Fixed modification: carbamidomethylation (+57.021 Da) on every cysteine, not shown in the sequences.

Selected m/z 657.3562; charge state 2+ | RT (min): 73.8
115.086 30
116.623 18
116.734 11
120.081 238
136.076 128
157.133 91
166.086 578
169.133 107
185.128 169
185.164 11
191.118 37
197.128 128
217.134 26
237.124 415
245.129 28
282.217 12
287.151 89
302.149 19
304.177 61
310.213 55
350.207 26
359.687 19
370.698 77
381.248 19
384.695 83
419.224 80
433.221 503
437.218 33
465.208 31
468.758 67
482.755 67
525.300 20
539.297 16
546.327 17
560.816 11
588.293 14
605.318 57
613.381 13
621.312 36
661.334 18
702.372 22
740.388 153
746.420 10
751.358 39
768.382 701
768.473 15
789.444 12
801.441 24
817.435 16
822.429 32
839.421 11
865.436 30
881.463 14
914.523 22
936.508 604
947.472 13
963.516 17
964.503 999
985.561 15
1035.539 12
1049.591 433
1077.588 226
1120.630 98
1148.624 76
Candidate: FRPFGYPVIAF
P(correct): 99%
Next best: none close
Formula: C68H92N14O13
Calculated monoisotopic mass: 1312.6968 Da
Precursor error: +0.8 ppm
Intensity explained: 90%
Cleavages seen: 7 of 10
Order not fixed by the main ion series: F1-R2, P3-G5
Matched peaks: {"120.081": "imm F", "136.076": "imm Y", "157.133": "int. IA-CO", "166.086": "y1", "169.133": "int. PV-CO", "185.128": "int. IA", "197.128": "int. PV", "217.134": "int. PF-CO", "237.124": "y2", "245.129": "int. PF", "287.151": "b2-NH3", "302.149": "int. PFG", "304.177": "b2", "310.213": "int. PVI", "350.207": "y3", "381.248": "int. PVIA", "384.695": "b6^2", "433.221": "b7^2", "482.755": "b8^2", "539.297": "b9^2", "546.327": "y5", "588.293": "b5-NH3", "605.318": "b5", "661.334": "int. PFGYPV", "740.388": "a6", "751.358": "b6-NH3", "768.382": "b6", "865.436": "b7", "936.508": "a8", "947.472": "b8-NH3", "964.503": "b8", "1049.591": "a9", "1077.588": "b9", "1120.630": "a10", "1148.624": "b10"}

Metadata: Peptides were produced with trypsin as the protease. Note that the data were acquired on Orbitrap Exploris 480 with HCD fragmentation.